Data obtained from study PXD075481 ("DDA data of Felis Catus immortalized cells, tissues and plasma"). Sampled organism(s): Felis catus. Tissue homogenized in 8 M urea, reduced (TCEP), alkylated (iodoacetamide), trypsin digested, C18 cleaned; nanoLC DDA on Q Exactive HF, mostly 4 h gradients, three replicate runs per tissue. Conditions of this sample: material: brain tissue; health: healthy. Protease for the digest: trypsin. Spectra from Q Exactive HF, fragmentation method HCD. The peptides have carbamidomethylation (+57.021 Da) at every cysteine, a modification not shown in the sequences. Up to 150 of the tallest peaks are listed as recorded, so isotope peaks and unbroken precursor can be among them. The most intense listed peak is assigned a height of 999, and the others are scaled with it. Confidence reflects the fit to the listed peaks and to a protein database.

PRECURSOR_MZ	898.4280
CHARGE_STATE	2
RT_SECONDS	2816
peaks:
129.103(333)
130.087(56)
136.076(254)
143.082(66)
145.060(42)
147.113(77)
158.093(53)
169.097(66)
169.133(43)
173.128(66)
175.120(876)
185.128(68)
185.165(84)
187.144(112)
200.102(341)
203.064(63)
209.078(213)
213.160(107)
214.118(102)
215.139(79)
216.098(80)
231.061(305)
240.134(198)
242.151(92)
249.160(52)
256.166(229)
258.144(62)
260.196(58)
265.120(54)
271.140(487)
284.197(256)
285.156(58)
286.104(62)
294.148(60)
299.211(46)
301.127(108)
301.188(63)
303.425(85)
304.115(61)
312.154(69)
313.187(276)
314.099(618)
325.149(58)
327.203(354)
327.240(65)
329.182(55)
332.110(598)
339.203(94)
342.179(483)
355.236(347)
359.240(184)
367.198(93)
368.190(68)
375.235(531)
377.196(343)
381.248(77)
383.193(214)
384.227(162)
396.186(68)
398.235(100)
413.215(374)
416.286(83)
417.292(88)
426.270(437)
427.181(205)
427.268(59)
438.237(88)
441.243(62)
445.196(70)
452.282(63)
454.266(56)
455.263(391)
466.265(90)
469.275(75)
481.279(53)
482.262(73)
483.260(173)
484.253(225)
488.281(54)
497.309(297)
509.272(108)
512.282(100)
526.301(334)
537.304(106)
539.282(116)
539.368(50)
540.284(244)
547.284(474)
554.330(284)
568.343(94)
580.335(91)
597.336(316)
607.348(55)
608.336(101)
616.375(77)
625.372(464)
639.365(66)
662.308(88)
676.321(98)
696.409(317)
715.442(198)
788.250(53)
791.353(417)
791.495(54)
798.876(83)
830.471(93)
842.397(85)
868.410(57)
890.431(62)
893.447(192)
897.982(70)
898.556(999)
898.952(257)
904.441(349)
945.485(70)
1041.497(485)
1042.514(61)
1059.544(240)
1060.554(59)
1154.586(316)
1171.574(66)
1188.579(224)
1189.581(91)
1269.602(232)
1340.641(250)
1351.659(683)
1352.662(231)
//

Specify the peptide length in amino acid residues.
It has 15 residues.

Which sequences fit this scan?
{"DDTIYENDDVKEAIR": "secure, 99%"}

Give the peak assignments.
136.076 [Y immonium], 158.093 [y1-NH3], 175.120 [y1], 203.064 [a2], 231.061 [b2], 304.115 [a3], 314.099 [b3-H2O], 332.110 [b3], 359.240 [y3], 427.181 [b4-H2O], 445.196 [b4], 488.281 [y4], 616.375 [y5], 676.321 [y11²⁺], 715.442 [y6], 830.471 [y7], 945.485 [y8], 1042.514 [y9-NH3], 1059.544 [y9], 1060.554 [y9 13C], 1171.574 [y10-NH3], 1188.579 [y10], 1189.581 [y10 13C], 1351.659 [y11], 1352.662 [y11 13C]
Looks chimeric with: LSGAQADLHIEDGDSIR (2+, m/z 898.93): 258.144 [b3], 329.182 [b4], 375.235 [y3], 547.284 [y5], 662.308 [y6], 791.353 [y7], 893.447 [b9], 904.441 [y8], 1041.497 [y9], 1154.586 [y10], 1269.602 [y11], 1340.641 [y12]